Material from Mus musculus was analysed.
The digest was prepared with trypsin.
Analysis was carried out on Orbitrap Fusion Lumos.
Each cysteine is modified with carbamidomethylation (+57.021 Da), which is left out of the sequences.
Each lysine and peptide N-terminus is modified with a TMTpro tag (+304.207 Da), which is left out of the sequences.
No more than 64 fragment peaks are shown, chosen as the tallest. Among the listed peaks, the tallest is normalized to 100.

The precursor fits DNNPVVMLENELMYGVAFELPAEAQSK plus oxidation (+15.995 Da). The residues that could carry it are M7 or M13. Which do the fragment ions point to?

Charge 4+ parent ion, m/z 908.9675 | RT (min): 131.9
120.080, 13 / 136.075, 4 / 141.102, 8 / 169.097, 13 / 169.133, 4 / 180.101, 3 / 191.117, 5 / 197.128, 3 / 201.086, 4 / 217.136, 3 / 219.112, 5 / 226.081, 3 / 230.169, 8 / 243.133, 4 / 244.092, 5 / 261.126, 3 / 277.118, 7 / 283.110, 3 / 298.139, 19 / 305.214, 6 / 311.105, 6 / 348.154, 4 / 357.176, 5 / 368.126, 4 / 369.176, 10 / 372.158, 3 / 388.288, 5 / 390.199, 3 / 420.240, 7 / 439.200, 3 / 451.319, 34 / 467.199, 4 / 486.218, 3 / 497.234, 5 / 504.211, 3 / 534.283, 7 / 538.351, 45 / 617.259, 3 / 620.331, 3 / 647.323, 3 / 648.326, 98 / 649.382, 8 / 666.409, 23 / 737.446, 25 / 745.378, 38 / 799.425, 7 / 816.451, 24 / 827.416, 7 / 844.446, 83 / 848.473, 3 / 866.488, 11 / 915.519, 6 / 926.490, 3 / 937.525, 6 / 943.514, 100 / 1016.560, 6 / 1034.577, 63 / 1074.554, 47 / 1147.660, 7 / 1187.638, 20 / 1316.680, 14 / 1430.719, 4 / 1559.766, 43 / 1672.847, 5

DNNPVVMLENELM[Oxidation]YGVAFELPAEAQSK, modified at M13. Putting the modification on M13 matches b7 at 1074.554, b8 at 1187.638 and b11 at 1559.766; putting it on M7 does not.

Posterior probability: 0.99
Interpreted peaks: {"b6": 943.514, "b3": 648.326, "b5": 844.446, "y7": 1034.577, "b7": 1074.554, "y2": 538.351, "b11": 1559.766, "b4": 745.378, "y1": 451.319, "y4": 737.446, "a5": 816.451, "y3": 666.409, "b8": 1187.638, "int. PAE": 298.139, "b9": 1316.680, "immonium F": 120.080, "int. PA": 169.097, "y5": 866.488, "int. PAEA": 369.176, "y3-17": 649.382, "int. PA-28": 141.102, "b2": 534.283, "y8": 1147.660, "b1": 420.240, "b5-17": 827.416, "int. FE": 277.118, "y6": 937.525, "a6": 915.519, "tag ion": 305.214, "y7-18": 1016.560, "int. M[Oxidation]Y": 311.105, "b12": 1672.847, "int. AF": 219.112, "int. EN": 244.092, "int. AF-28": 191.117, "int. PAEAQ": 497.234, "int. LEN": 357.176, "int. PV-28": 169.133, "int. AE": 201.086, "int. M[Oxidation]YG": 368.126, "b10": 1430.719, "int. AFE": 348.154, "immonium Y": 136.075, "int. LE": 243.133, "a3": 620.331, "int. LENE": 486.218, "int. EN-18": 226.081, "int. PV": 197.128, "int. NELM[Oxidation]": 504.211, "int. FEL": 390.199, "b6-17": 926.490, "y5-18": 848.473, "int. LM[Oxidation]": 261.126, "int. M[Oxidation]Y-28": 283.110}